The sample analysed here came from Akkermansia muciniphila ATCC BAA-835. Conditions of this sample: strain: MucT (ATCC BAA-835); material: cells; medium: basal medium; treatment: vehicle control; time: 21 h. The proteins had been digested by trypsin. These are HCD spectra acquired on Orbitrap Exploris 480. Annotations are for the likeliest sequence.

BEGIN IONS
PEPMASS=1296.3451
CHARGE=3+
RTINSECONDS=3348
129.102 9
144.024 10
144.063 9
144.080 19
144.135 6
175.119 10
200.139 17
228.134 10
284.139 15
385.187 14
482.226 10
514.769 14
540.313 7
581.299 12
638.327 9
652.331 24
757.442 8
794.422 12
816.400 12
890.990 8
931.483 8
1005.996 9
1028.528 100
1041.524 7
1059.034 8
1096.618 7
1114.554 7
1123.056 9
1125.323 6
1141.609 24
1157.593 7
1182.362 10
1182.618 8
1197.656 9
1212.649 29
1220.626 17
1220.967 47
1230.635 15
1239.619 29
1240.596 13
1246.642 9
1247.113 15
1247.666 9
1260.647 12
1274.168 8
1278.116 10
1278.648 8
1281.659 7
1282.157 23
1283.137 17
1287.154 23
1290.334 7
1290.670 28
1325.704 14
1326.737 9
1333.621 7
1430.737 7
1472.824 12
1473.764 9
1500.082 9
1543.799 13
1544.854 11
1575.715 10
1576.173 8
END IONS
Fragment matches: y1 175.119, y6 638.327, y8 794.422, y9 931.483, y10 1028.528, y10^2 514.769, y11 1141.609, y12 1212.649, y14 1472.824, y37^3 1220.626, b2 228.134, b16^2 816.400, b23^2 1123.056, b26^2 1281.659, b23-17^2 1114.554, a2 200.139, prec-18^3 1290.334, prec-17^3 1290.670, int PGSGLK 540.313, y37^3 iso1 1220.967
Match: QVPGSGLKFTDSDVEAIAATGAEVAFLALPHGVAASYAR [probable, 90%]
Precursor error: +6.0 ppm; Bonds covered: 12 of 38; From protein: N-acetyl-gamma-glutamyl-phosphate reductase (argC, B2UKZ6); Residues: 53-91; Neutral mass: 3886.013 Da; Order not fixed by the main ion series: Q1-V2, P3-A16, I17-E23, V24-A25, G32-V33, A34-A38